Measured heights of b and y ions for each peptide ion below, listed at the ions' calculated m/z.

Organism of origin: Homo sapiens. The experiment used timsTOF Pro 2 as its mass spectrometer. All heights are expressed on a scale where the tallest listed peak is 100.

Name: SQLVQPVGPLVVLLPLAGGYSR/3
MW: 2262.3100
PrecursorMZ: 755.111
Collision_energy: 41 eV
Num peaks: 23
262.151 14 y2+
329.182 36 b3+
410.719 36 y8++
428.250 36 b4+
467.261 34 y9++
482.236 20 y4+
539.257 28 y5+
556.309 33 b5+
610.294 16 y6+
653.362 31 b6+
723.378 28 y7+
752.430 35 b7+
809.452 25 b8+
820.431 100 y8+
854.511 26 y17++
933.515 33 y9+
1019.588 19 b10+
1046.599 25 y10+
1118.657 22 b11+
1145.668 14 y11+
1217.725 16 b12+
1244.736 6 y12+
1330.809 8 b13+

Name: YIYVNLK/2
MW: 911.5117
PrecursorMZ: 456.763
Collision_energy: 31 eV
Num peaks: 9
260.197 16 y2+
277.155 45 b2+
374.240 34 y3+
440.218 44 b3+
473.308 33 y4+
636.372 100 y5+
653.329 16 b5+
749.456 41 y6+
766.413 13 b6+

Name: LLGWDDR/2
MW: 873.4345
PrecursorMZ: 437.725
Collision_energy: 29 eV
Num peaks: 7
284.197 17 b3+
290.146 15 y2+
405.173 14 y3+
591.252 2 y4+
648.274 100 y5+
700.330 11 b6+
761.358 55 y6+

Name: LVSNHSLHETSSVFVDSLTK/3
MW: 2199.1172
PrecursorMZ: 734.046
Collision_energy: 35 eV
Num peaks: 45
248.160 19 y2+
361.245 8 y3+
405.224 16 y7++
414.235 12 b4+
444.738 15 b8++
448.277 14 y4+
454.758 1 y8++
509.259 22 b9++
551.294 9 b5+
559.783 37 b10++
563.304 30 y5+
603.299 16 b11++
638.326 15 b6+
646.815 20 b12++
656.835 8 y12++
662.372 27 y6+
696.349 73 b13++
725.365 13 y13++
751.410 12 b7+
769.884 10 b14++
781.907 17 y14++
809.440 69 y7+
819.418 15 b15++
825.423 7 y15++
876.931 19 b16++
888.469 21 b8+
893.952 18 y16++
908.509 21 y8+
920.447 15 b17++
950.974 22 y17++
976.989 17 b18++
994.490 100 y18++
995.541 45 y9+
1017.511 5 b9+
1027.513 16 b19++
1044.024 11 y19++
1082.573 29 y10+
1118.559 21 b10+
1183.620 23 y11+
1205.591 2 b11+
1292.623 4 b12+
1312.663 10 y12+
1391.691 6 b13+
1538.760 7 b14+
1562.806 10 y14+

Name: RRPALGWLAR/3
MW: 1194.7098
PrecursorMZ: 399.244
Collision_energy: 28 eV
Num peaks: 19
246.156 25 y2+
313.210 27 b2+
326.206 39 b6++
359.240 38 y3+
410.262 22 b3+
419.246 50 b7++
475.788 64 b8++
481.299 24 b4+
511.306 55 b9++
520.312 34 y9++
545.319 49 y4+
594.383 23 b5+
602.341 100 y5+
651.405 27 b6+
715.425 13 y6+
786.462 11 y7+
837.484 16 b7+
883.515 24 y8+
950.568 21 b8+